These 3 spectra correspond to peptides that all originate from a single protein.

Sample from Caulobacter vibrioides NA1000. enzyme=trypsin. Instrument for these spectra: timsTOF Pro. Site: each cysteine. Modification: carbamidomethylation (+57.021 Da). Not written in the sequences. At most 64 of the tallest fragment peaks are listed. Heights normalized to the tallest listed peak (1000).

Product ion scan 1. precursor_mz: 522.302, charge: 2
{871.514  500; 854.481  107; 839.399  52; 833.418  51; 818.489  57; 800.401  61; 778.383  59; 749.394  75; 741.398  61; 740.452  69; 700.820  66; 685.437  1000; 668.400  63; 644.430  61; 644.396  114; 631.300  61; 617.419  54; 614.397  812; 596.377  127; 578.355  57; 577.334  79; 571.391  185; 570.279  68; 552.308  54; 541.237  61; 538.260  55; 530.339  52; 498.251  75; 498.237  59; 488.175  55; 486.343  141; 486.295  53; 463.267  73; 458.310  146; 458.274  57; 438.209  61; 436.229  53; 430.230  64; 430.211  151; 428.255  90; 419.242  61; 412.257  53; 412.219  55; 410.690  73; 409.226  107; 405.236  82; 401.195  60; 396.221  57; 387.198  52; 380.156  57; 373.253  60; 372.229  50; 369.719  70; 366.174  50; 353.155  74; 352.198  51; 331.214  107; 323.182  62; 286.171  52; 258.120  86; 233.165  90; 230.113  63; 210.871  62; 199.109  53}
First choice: TAWAQLVVR 99%
Interpreted peaks: y3+ 373.253, y4+ 486.343, y5+ 614.397, y6+ 685.437, y7+ 871.514, b4+ 430.211, y6-NH3+ 668.400, y7-NH3+ 854.481, y8-NH3++ 463.267, b5-NH3+ 541.237, int AQLV 412.257

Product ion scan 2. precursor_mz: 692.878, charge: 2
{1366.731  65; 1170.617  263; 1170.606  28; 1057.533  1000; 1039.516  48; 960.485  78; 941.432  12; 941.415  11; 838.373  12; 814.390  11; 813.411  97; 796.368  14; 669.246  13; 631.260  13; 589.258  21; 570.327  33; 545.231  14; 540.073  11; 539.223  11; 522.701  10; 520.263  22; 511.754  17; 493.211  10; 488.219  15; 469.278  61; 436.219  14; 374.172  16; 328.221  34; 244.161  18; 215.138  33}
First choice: TLLPFENTPQPK 99%
Interpreted peaks: y2+ 244.161, y4+ 469.278, y5+ 570.327, y7+ 813.411, y8+ 960.485, y9+ 1057.533, y10+ 1170.617, b2+ 215.138, b3+ 328.221, y9-H2O+ 1039.516, y9-H2O++ 520.263, int PFE 374.172, int PFEN 488.219

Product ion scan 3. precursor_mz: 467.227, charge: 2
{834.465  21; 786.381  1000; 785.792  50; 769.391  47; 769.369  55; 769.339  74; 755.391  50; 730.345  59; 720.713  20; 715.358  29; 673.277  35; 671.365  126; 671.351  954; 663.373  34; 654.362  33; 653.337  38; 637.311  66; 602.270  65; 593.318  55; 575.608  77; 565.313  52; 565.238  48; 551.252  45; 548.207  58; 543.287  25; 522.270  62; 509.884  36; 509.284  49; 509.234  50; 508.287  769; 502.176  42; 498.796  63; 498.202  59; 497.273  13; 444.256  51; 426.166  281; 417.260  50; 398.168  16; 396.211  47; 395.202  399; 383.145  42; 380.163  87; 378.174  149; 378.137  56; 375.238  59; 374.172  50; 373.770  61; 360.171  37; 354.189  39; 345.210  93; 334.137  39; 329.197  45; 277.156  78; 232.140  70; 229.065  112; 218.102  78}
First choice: FDYLYGR 99%
Interpreted peaks: y2+ 232.140, y3+ 395.202, y4+ 508.287, y5+ 671.351, y6+ 786.381, b3+ 426.166, y3-NH3+ 378.174, a3+ 398.168, int YL 277.156

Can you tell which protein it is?
Aminopeptidase N (CCNA_03680, A0A0H3CCT8).

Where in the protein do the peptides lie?
FDYLYGR (98-104), TAWAQLVVR (301-309), TLLPFENTPQPK (612-623).

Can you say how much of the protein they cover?
The covered part amounts to 28 of 1195 residues (2%).